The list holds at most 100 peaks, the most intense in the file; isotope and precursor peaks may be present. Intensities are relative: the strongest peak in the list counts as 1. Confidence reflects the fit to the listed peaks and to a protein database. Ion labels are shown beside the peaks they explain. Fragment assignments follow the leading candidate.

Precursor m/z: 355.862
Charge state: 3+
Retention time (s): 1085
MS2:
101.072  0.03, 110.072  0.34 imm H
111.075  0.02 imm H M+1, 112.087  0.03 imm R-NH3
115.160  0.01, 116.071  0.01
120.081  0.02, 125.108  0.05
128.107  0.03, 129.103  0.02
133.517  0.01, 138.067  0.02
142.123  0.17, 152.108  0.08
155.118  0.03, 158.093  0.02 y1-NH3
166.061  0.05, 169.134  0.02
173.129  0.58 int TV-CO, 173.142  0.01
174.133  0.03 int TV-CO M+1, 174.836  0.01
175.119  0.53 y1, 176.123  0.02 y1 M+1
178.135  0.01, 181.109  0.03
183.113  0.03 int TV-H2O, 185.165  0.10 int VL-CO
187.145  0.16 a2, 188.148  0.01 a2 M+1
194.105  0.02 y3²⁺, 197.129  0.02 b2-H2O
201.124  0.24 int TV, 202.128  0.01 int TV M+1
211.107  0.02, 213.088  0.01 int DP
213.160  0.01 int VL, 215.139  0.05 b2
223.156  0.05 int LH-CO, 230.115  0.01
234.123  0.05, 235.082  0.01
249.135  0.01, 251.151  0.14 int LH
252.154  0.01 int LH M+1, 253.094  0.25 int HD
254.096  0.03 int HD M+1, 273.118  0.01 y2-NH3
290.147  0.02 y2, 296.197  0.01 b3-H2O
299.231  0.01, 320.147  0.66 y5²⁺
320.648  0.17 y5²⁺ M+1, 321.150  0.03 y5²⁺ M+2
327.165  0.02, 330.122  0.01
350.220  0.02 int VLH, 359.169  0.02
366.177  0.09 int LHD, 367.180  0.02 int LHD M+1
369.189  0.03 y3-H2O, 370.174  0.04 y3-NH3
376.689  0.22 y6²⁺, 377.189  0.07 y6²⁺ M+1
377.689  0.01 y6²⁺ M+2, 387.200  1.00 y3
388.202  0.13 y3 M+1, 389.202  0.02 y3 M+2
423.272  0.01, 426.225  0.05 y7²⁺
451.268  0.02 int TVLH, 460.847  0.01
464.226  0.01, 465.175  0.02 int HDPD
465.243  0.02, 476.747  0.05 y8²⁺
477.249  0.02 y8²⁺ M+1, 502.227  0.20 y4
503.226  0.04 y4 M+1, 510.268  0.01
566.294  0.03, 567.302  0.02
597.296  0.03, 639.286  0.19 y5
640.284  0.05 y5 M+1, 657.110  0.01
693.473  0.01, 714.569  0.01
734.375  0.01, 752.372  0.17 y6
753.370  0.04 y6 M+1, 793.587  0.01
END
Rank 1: LTVLHDPDR - 99%
Modifications: none
Formula: C46H76N14O15
Calculated mass: 1064.5615 Da
Share of listed intensity explained: 86%
Backbone bonds with an ion: 8 of 8
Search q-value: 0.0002
Source protein: Alpha-2-HS-glycoprotein 2 (ahsg2, A0A1S3R078)
Protein positions: 284-292
Species: Salmo salar
Neutral mass: 1064.564 Da
Stretches of unproven order: none

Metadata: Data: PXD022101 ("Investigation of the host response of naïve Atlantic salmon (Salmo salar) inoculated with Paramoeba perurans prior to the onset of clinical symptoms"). Sampled organism(s): Salmo salar. Experimental condition: material: blood serum. Proteolysis: trypsin. MS instrument: Q Exactive | fragmentation: HCD.